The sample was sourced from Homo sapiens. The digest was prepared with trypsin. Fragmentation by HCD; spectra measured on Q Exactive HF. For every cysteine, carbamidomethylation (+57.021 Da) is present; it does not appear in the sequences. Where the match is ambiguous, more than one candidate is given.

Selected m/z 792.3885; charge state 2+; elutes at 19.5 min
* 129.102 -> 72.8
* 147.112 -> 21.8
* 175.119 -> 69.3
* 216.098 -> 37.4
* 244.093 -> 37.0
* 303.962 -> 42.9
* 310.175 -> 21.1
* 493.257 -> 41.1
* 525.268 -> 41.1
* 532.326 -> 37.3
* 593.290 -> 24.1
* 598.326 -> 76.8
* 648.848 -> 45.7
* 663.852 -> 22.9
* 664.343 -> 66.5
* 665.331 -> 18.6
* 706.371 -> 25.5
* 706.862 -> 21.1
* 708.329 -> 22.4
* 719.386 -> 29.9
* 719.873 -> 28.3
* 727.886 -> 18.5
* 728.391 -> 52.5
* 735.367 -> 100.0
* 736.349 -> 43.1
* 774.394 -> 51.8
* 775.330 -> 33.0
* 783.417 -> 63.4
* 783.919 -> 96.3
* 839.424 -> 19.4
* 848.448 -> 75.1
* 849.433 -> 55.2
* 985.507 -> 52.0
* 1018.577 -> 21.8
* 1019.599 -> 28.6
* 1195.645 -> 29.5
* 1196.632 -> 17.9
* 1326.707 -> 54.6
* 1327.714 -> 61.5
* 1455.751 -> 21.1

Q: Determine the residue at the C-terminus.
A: It is arginine (R).

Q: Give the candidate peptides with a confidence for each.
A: GDDTPLHLAASHGHR (0.99)

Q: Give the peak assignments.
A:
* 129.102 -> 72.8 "unknown"
* 147.112 -> 21.8 "unknown"
* 175.119 -> 69.3 "y1"
* 216.098 -> 37.4 "unknown"
* 244.093 -> 37.0 "unknown"
* 303.962 -> 42.9 "unknown"
* 310.175 -> 21.1 "unknown"
* 493.257 -> 41.1 "y9++"
* 525.268 -> 41.1 "unknown"
* 532.326 -> 37.3 "PLHLA internal"
* 593.290 -> 24.1 "y5"
* 598.326 -> 76.8 "y11++"
* 648.848 -> 45.7 "y12++"
* 663.852 -> 22.9 "unknown"
* 664.343 -> 66.5 "unknown"
* 665.331 -> 18.6 "unknown"
* 706.371 -> 25.5 "unknown"
* 706.862 -> 21.1 "unknown"
* 708.329 -> 22.4 "unknown"
* 719.386 -> 29.9 "unknown"
* 719.873 -> 28.3 "unknown"
* 727.886 -> 18.5 "unknown"
* 728.391 -> 52.5 "unknown"
* 735.367 -> 100.0 "y7"
* 736.349 -> 43.1 "unknown"
* 774.394 -> 51.8 "unknown"
* 775.330 -> 33.0 "unknown"
* 783.417 -> 63.4 "unknown"
* 783.919 -> 96.3 "unknown"
* 839.424 -> 19.4 "unknown"
* 848.448 -> 75.1 "y8"
* 849.433 -> 55.2 "unknown"
* 985.507 -> 52.0 "y9"
* 1018.577 -> 21.8 "unknown"
* 1019.599 -> 28.6 "unknown"
* 1195.645 -> 29.5 "y11"
* 1196.632 -> 17.9 "unknown"
* 1326.707 -> 54.6 "unknown"
* 1327.714 -> 61.5 "unknown"
* 1455.751 -> 21.1 "unknown"

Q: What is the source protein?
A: Scaffold protein ILK (ILK, Q13418), residues 66 to 80.

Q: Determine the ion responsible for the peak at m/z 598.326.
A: That's y11++ at m/z 598.326, in other words the last 11 residues (PLHLAASHGHR), charge 2+.

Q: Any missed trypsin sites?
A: No, none.

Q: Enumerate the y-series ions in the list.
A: y1, y5, y7, y8, y9, y11 and y12.